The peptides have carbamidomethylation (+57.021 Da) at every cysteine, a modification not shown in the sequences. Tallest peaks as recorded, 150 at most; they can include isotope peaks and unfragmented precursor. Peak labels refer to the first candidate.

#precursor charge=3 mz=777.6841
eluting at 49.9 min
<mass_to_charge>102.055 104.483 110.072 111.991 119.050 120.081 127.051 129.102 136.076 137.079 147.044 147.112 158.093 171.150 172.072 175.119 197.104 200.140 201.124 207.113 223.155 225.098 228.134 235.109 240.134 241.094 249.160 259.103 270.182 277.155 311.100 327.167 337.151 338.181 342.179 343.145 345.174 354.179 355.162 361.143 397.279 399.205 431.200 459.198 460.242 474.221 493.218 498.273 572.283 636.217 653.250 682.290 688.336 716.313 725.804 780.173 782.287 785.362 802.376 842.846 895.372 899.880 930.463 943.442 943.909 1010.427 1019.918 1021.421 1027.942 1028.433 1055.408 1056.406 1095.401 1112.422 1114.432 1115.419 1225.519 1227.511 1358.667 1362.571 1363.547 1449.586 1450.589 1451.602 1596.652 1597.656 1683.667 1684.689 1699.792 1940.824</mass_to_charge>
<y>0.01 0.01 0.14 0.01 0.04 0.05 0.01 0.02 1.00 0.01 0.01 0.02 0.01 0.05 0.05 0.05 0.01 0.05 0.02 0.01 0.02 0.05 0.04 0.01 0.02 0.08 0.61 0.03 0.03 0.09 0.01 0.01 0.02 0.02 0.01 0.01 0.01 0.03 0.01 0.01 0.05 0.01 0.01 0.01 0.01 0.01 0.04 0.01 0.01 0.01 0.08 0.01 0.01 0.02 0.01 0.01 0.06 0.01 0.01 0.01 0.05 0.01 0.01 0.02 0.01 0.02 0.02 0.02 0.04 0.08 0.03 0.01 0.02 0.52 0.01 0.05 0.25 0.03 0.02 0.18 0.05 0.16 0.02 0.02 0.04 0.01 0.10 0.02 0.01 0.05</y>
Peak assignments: 175.119 (y1), 493.218 (y4), 653.250 (y5), 782.287 (y6), 895.372 (y7), 1055.408 (y8), 1112.422 (y9), 1225.519 (y10), 1362.571 (y11), 1449.586 (y12), 1596.652 (y13), 1683.667 (y14), 1940.824 (y17), 1027.942 (y18 2+), 277.155 (b2), 158.093 (y1-NH3), 636.217 (y5-NH3), 1095.401 (y9-NH3), 716.313 (y12-H2O 2+), 431.200 (b4-NH3), 249.160 (a2), 172.072 (NG internal), 197.104 (SH-CO internal), 200.140 (IN-CO internal), 201.124 (SL internal), 207.113 (SF-CO internal), 225.098 (SH internal), 228.134 (IN internal), 235.109 (SF internal), 241.094 (NGS-H2O internal), 259.103 (NGS internal), 338.181 (SHL internal), 345.174 (GSLS internal), 459.198 (SFSH internal), 102.055 (immonium E), 110.072 (immonium H), 120.081 (immonium F), 136.076 (immonium Y), 137.079 (immonium Y isotope), 1056.406 (y8 isotope), 1450.589 (y12 isotope), 1451.602 (y12 2nd isotope), 1597.656 (y13 isotope)
Proposed peptide: YINGSLSFSHLGCLECGTCR
Confidence: 99%
Alternative assignments: none
Molecular formula: C97H151N29O32S3 | Error: +2.7 ppm | Share of listed intensity explained: 82% | Bonds covered: 14 of 19 | Order taken from the database: Y1-I2, G4-L6, G17-C19

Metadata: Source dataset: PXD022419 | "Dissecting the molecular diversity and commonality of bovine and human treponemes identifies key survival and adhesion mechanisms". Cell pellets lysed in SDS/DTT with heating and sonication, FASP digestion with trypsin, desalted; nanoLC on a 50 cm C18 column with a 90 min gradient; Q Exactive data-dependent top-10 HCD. Conditions of this sample: organism: Treponema pedis; material: cell pellet. Peptides were produced with trypsin as the protease. Acquired on Q Exactive.